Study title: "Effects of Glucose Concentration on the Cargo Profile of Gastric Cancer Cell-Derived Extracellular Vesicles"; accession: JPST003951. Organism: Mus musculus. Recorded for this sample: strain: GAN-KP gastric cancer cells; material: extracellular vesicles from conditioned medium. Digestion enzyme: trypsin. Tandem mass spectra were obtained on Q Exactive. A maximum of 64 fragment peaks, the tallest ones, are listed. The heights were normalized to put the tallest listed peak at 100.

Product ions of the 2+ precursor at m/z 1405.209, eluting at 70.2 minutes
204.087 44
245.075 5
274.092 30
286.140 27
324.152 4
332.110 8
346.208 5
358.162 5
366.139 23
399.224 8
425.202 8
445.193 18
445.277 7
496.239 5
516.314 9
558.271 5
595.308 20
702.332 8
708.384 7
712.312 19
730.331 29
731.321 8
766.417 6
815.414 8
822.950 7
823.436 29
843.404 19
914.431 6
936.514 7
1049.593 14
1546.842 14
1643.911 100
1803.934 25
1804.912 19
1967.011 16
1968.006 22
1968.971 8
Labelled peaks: 346.21 = y3 +QAK | 445.28 = y4 +V | 516.31 = y5 +A | 766.42 = y7 +SY | 823.44 = y8 +G | 936.51 = y9 +L | 1049.59 = y10 +L | 1546.84 = y15 | 1643.91 = y16 +P | 1803.93 = y17 +C[Carbamidomethyl] | 1967.01 = y18 +Y | 286.14 = b3 +DGI | 399.22 = b4 +L | 730.33 = b7 +SDE | 843.40 = b8 +I | 712.31 = b7-H2O | 1968.97 = b18-H2O | 702.33 = a7 | 815.41 = a8 | 245.08 = internal-DE | 332.11 = internal-SDE | 358.16 = internal-DEI | 425.20 = internal-PPET | 445.19 = internal-LSDE | 496.24 = internal-PPETA | 595.31 = internal-PPETAV | 1968.01 = y18 iso1
Rank 1: DGILSDEIYC[Carbamidomethyl]PPETAVLLGSYAVQAK, probability 0.99
Molecular formula: C125H197N29O42S; Theoretical neutral mass: 2808.3892 Da; Matched intensity: 75%; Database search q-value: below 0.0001